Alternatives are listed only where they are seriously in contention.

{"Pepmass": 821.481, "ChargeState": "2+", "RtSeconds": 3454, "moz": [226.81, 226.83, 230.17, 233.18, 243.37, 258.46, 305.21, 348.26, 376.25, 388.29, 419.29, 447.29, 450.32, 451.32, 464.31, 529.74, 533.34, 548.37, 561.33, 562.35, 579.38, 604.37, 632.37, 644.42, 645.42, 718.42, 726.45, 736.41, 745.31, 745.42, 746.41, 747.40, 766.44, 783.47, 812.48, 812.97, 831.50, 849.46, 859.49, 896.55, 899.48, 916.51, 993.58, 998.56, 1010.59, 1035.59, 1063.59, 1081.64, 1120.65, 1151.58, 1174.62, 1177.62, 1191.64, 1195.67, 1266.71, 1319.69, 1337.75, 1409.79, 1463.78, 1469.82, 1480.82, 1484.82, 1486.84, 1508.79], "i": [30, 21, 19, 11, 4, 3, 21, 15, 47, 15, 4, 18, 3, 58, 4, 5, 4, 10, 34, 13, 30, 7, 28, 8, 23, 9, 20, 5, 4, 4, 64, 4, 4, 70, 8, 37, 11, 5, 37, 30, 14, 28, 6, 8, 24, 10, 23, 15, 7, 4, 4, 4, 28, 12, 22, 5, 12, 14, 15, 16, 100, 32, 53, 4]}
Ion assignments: 451.32: y1; 579.38: y2; 726.45: y3; 783.47: y4; 896.55: y5; 1010.59: y6; 1081.64: y7; 1195.67: y8; 1266.71: y9; 376.25: b1; 447.29: b2; 561.33: b3; 632.37: b4; 746.41: b5; 859.49: b6; 916.51: b7; 1063.59: b8; 1191.64: b9; 562.35: y2-NH3; 766.44: y4-NH3; 1174.62: b9-NH3; 348.26: a1; 419.29: a2; 533.34: a3; 604.37: a4; 718.42: a5; 831.50: a6; 1035.59: a8; 812.48: precursor-H2O++; 812.97: precursor-NH3++; 305.21: cleaved tag
Putative peptide: [TMTpro]-AANANLGFQK[TMTpro] (prob. 0.99)
Calculated mass: 1640.9495 Da
Intensity explained: 61%
Bond coverage: 9 of 9
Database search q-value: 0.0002
Observed mass: 1640.947 Da
Order taken from the database: none

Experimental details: Protein digestion was performed with trypsin. Spectra from Orbitrap Fusion Lumos.